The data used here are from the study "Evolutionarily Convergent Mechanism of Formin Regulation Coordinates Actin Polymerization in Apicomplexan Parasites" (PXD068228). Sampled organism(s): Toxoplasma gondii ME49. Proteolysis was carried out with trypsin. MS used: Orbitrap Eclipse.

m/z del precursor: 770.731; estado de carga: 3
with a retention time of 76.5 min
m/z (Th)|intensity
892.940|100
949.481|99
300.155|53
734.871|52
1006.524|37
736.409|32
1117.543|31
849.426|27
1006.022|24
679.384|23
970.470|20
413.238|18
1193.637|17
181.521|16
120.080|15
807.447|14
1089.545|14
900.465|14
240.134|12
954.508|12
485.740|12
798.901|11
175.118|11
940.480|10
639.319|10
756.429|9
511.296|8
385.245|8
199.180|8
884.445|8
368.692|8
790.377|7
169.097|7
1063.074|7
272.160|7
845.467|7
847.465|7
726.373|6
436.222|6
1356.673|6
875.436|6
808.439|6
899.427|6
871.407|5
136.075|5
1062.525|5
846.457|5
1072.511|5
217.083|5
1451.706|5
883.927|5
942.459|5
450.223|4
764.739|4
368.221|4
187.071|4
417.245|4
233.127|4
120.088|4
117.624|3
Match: RGEAPAGPYAFPAAFAGPAPAAPR
Assignment confidence: 90%
Calculated mass: 2309.1705 Da
Explained intensity: 31%
Protein's organism: Toxoplasma gondii
Ion assignments: 120.08 = imm F; 136.08 = imm Y; 175.12 = y1; 240.13 = internal APA; 368.69 = b8^2+; 450.22 = b9^2+; 485.74 = b10^2+; 511.30 = y5; 639.32 = b7; 679.38 = y7; 736.41 = y8; 764.74 = p-H2O^3+; 807.45 = y9; 899.43 = b9; 940.48 = y20-NH3^2+; 954.51 = y10; 970.47 = b10; 1089.55 = a11; 1117.54 = b11; 1193.64 = y13; 1356.67 = b14